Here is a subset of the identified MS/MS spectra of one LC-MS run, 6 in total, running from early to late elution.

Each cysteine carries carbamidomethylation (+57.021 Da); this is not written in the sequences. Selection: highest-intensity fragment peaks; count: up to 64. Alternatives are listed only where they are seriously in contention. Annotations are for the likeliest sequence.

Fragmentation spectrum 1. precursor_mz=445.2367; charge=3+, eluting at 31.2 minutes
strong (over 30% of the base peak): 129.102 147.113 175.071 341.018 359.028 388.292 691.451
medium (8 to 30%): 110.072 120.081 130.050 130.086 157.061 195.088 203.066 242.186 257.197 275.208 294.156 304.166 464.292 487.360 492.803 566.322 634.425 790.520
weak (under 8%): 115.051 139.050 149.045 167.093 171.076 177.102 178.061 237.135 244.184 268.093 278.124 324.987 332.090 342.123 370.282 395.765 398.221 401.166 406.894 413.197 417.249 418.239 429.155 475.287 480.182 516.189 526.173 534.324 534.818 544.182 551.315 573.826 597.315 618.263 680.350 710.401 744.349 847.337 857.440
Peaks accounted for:
147.113 y1 +K
275.208 y2 +K
388.292 y3 +I
487.360 y4 +V
244.184 y4 2+
634.425 y5 +F
691.451 y6 +G
790.520 y7 +V
395.765 y7 2+
464.292 y8 2+ +H
492.803 y9 2+ +G
566.322 y10 2+ +M[Oxidation]
406.894 y11 3+ +S
203.066 b2 +DS
544.182 b5 +M[Oxidation]GH
847.337 b8 +VGF
129.102 y1-H2O
130.086 y1-NH3
257.197 y2-H2O
370.282 y3-H2O
534.324 y10-CH4SO 2+
332.090 b3-H2O
480.182 b5-CH4SO
526.173 b5-H2O
175.071 a2
516.189 a5
167.093 int GH-CO
195.088 int GH
237.135 int HV
242.186 int IK
294.156 int GHV
304.166 int VGF
342.123 int M[Oxidation]GH
417.249 int GFVI
429.155 int SM[Oxidation]GH
110.072 H immonium
120.081 F immonium
Call: DSM[Oxidation]GHVGFVIKK (almost certain)
Explained intensity: 75%

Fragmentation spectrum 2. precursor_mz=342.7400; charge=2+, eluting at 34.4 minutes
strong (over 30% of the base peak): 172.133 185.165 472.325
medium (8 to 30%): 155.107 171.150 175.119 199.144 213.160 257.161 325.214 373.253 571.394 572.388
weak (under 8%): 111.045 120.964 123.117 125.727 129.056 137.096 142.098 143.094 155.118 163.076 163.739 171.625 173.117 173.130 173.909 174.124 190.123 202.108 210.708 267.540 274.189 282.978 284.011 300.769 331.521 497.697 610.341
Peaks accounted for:
175.119 y1 +R
274.189 y2 +V
373.253 y3 +V
472.325 y4 +V
571.394 y5 +V
213.160 b2 +IV
257.161 y2-NH3
185.165 a2
171.150 int VV-CO
199.144 int VV
Call: IVVVVR (highly likely)
Explained intensity: 60%

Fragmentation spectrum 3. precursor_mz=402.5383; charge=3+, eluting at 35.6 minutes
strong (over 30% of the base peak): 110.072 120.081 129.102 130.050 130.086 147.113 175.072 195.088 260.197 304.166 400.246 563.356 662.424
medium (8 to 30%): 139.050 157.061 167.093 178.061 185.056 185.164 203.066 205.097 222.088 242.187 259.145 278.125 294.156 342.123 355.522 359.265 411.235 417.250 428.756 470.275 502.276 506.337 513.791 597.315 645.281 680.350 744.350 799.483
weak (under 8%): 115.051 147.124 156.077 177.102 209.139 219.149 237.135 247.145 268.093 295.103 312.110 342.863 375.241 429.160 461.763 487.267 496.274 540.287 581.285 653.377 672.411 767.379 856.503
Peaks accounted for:
147.113 y1 +K
260.197 y2 +I
359.265 y3 +V
506.337 y4 +F
563.356 y5 +G
662.424 y6 +V
799.483 y7 +H
400.246 y7 2+
856.503 y8 +G
428.756 y8 2+
502.276 y9 2+ +M[Oxidation]
203.066 b2 +DS
129.102 y1-H2O
130.086 y1-NH3
242.187 y2-H2O
470.275 y9-CH4SO 2+
185.056 b2-H2O
175.072 a2
167.093 int GH-CO
177.102 int GF-CO
195.088 int GH
205.097 int GF
209.139 int HV-CO
219.149 int FV-CO
237.135 int HV
247.145 int FV
294.156 int GHV
304.166 int VGF
342.123 int M[Oxidation]GH
417.250 int GFVI
110.072 H immonium
120.081 F immonium
Call: DSM[Oxidation]GHVGFVIK (almost certain)
Explained intensity: 77%

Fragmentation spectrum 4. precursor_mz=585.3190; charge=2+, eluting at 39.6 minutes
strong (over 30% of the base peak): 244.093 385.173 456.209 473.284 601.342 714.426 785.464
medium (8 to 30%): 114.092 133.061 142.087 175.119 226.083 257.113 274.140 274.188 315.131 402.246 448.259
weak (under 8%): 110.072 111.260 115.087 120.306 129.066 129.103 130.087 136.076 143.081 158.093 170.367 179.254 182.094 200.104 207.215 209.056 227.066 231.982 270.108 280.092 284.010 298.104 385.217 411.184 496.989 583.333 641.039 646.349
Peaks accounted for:
175.119 y1 +R
274.188 y2 +V
402.246 y3 +Q
473.284 y4 +A
601.342 y5 +Q
714.426 y6 +I
785.464 y7 +A
142.087 b1 +[Acetyl]-V
257.113 b2 +D
385.173 b3 +Q
456.209 b4 +A
158.093 y1-NH3
385.217 y3-NH3
114.092 a1
200.104 int QA
244.093 int DQ
315.131 int DQA
Call: [Acetyl]-VDQAIQAQVR (almost certain)
Explained intensity: 82%

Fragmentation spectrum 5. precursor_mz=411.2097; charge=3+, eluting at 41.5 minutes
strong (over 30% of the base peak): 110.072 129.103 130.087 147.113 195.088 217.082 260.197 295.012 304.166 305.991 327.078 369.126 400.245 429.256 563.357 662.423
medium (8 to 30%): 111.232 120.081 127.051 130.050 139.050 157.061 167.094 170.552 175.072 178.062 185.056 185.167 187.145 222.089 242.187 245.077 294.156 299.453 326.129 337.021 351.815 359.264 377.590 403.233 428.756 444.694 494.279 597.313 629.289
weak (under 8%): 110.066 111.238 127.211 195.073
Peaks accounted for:
147.113 y1 +K
260.197 y2 +I
359.264 y3 +V
563.357 y5 +GF
662.423 y6 +V
400.245 y7 2+ +H
428.756 y8 2+ +G
494.279 y9 2+ +M
245.077 b2 +[Acetyl]-DS
129.103 y1-H2O
130.087 y1-NH3
242.187 y2-H2O
326.129 b6-H2O 2+
130.050 a1
217.082 a2
167.094 int GH-CO
195.088 int GH
294.156 int GHV
304.166 int VGF
403.233 int VGFV
110.072 H immonium
120.081 F immonium
Call: [Acetyl]-DSMGHVGFVIK (almost certain)
Explained intensity: 61%

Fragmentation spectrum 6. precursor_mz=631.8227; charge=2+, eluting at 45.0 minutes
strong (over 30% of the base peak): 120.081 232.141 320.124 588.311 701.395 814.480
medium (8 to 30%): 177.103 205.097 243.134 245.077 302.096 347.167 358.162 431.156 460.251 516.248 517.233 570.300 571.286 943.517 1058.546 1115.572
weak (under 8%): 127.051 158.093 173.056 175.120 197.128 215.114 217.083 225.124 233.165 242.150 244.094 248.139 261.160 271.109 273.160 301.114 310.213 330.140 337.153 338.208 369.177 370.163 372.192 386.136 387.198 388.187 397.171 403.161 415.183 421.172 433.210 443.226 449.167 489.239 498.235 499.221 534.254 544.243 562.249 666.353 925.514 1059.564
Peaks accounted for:
175.120 y1 +R
232.141 y2 +G
347.167 y3 +D
460.251 y4 +I
588.311 y5 +Q
701.395 y6 +L
814.480 y7 +L
943.517 y8 +Q[Deamidated]
1058.546 y9 +D
1115.572 y10 +G
205.097 b2 +FG
320.124 b3 +D
449.167 b4 +Q[Deamidated]
562.249 b5 +L
158.093 y1-NH3
215.114 y2-NH3
330.140 y3-NH3
443.226 y4-NH3
570.300 y5-H2O
571.286 y5-NH3
925.514 y8-H2O
431.156 b4-H2O
544.243 b5-H2O
177.103 a2
421.172 a4
534.254 a5
173.056 int GD
217.083 int DQ[Deamidated]-CO
242.150 int LQ
243.134 int Q[Deamidated]L
245.077 int DQ[Deamidated]
302.096 int GDQ[Deamidated]
358.162 int DQ[Deamidated]L
415.183 int GDQ[Deamidated]L
120.081 F immonium
Call: FGDQ[Deamidated]LLQIDGR (almost certain)
Explained intensity: 86%

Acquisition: The specimen is from Homo sapiens. Proteins were cut into peptides with trypsin. MS2 fragmentation method: HCD.